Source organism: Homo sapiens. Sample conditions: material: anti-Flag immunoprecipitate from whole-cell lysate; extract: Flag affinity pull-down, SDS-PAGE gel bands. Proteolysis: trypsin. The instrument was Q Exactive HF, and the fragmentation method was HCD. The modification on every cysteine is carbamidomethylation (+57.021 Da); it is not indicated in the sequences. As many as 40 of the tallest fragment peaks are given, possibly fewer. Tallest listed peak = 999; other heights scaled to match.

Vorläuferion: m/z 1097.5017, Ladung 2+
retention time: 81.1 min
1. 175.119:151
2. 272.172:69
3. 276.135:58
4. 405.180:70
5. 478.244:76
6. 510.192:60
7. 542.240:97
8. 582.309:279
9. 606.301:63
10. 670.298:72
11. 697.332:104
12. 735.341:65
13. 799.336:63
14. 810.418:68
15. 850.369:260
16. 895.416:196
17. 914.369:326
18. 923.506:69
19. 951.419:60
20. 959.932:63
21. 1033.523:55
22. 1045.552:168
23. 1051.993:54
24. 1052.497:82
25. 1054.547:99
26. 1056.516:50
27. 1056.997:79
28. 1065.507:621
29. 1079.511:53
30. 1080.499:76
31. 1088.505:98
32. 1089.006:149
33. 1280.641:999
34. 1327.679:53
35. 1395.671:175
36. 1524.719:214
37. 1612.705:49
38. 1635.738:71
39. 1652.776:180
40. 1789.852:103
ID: M(ox)KEHQEDPEMLIDLMYR
ID confidence: confident
Chemical formula: C93H148N24O31S3; Monoisotopic mass: 2192.9904 Da; Mass error: -0.7 ppm; Explained intensity: 87%; Bond coverage: 12 of 16
Explained peaks:
1280.64	y10
1065.51	prec-CH4SO²⁺
914.37	b7
582.31	y4
850.37	b7-CH4SO
1524.72	y12
895.42	y14²⁺
1652.78	y13
1395.67	y11
175.12	y1
1089.01	prec-NH3²⁺
697.33	y5
1789.85	y14
1054.55	y8
1088.51	prec-H2O²⁺
542.24	b4
478.24	b4-CH4SO
670.30	b5
1635.74	y13-NH3
405.18	b3
923.51	y7
810.42	y6
735.34	b6-CH4SO
606.30	b5-CH4SO
799.34	b6
959.93	y15²⁺
951.42	y15-NH3²⁺
510.19	int(HQED)
276.14	b2
1612.71	b13